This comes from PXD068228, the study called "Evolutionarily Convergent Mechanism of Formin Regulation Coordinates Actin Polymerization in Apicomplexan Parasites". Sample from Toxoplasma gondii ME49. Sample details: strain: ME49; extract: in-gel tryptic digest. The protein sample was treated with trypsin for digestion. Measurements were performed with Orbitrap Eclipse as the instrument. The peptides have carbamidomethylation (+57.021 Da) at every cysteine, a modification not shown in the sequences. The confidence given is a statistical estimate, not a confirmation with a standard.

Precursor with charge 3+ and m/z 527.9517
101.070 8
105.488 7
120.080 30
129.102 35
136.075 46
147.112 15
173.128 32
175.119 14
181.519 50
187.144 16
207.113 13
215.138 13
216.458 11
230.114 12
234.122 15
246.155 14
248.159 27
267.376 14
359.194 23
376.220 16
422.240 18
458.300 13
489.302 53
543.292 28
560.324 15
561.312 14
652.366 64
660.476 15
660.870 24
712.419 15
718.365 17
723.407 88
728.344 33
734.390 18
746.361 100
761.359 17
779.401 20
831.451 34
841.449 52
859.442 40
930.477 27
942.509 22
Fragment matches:
- b7, 746.361
- y6, 723.407
- y5, 652.366
- y4, 489.302
- Imm-Y, 136.075
- b8, 859.442
- y1-H2O, 129.102
- a8, 831.451
- b7-H2O, 728.344
- Imm-F, 120.080
- b9, 930.477
- y2, 248.159
- y12(2+), 660.870
- y3-NH3, 359.194
- y13(2+), 734.390
- b13(2+), 718.365
- y3, 376.220
- a2, 234.122
- y1, 147.112
- internal QT, 230.114
- Imm-Q, 101.070
Peptide candidates:
* NFRPSGSLAYLQTK [very strong]
Cleavages seen: 9 of 13